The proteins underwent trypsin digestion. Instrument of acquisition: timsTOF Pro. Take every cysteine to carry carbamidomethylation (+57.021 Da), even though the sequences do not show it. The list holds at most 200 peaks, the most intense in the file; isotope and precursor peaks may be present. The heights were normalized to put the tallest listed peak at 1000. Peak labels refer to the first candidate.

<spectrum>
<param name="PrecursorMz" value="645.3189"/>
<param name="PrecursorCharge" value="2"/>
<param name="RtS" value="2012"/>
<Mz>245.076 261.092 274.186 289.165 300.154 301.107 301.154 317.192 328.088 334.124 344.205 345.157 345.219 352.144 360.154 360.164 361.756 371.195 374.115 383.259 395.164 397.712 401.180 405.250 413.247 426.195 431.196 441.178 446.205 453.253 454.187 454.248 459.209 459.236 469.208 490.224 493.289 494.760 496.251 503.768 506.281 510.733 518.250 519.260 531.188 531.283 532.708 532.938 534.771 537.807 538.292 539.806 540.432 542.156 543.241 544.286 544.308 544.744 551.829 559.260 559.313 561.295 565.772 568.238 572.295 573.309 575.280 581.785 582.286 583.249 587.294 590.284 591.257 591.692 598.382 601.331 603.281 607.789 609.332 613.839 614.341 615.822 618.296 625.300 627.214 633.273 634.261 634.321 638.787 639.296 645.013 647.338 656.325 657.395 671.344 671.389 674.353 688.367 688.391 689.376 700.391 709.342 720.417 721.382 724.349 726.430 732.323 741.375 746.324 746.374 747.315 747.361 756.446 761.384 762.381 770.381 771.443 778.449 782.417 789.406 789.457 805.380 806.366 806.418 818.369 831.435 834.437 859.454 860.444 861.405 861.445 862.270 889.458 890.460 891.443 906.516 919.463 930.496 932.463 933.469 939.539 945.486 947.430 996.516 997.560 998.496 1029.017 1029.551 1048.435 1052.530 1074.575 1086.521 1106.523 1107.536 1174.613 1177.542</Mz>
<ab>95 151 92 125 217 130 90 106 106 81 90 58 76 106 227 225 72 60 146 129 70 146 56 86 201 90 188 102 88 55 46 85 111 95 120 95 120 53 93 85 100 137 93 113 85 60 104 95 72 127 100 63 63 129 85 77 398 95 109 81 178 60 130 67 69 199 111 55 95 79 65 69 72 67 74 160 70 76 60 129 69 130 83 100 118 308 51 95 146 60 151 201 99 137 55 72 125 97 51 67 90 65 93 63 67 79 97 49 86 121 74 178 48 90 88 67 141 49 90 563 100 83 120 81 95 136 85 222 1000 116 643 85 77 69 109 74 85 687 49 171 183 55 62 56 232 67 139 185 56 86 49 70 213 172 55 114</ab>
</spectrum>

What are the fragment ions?
261.09	b2
301.15	y3-NH3
360.15	b3
431.20	b4
506.28	y10-H2O++
518.25	y5
544.29	b5
633.27	y6
746.37	y7
859.45	y8
930.50	y9
1029.55	y10
1086.52	b10

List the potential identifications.
* MEVALIDAENGK (0.90)
Probable second peptide in the scan: LADMATELEAAR [z=2] - b3 300.15, y3 317.19, b6 603.28, y6 688.37, b7 732.32, y8 860.44, y10 1106.52